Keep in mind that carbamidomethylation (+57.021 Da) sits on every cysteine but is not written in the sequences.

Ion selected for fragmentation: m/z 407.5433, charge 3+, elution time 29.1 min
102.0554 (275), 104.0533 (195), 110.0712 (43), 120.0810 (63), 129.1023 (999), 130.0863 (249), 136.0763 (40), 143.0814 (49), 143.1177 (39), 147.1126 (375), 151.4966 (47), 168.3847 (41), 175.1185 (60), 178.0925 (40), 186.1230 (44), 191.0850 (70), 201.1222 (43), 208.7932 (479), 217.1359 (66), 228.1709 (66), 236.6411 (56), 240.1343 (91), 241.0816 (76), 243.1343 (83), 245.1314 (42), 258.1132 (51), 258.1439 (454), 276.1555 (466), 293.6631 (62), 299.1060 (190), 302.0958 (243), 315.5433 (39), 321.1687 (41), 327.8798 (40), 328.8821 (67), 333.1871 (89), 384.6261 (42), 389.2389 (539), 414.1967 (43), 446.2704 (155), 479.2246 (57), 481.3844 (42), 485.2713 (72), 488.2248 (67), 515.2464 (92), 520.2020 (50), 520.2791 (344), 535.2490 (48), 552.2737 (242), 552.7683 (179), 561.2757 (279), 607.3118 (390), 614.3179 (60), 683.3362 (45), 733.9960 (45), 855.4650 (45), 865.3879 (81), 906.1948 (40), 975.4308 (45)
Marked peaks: y1 (147.11) | y2 (276.16) | y3 (389.24) | y4 (520.28) | y5 (607.31) | y7 (865.39) | y9^2 (561.28) | b2 (228.17) | b4 (485.27) | b5 (614.32) | y1-18 (129.10) | y1-17 (130.09) | y2-18 (258.14) | y8-18^2 (488.22) | y9-18^2 (552.27) | y9-17^2 (552.77) | b6-18 (683.34) | MI-28 internal (217.14) | IE internal (243.13) | MI internal (245.13) | KQEE internal (515.25) | imm(E) (102.06) | imm(M) (104.05)
Putative peptide: VKQEESMIEK
Estimated confidence: 0.99
Modifications: none
Calculated mass: 1219.6118 Da
Error: -3.1 ppm
Bonds covered: 9 of 9
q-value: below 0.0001
Source protein: GTP pyrophosphokinase (BSQ49_09410, A0A3S6QQS8)
Position in protein: 45-54
Precursor neutral mass: 1219.608 Da

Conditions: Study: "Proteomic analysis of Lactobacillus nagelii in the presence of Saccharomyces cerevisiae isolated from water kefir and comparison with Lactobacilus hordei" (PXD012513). The peptides result from digestion with trypsin. These are HCD spectra acquired on Q Exactive HF.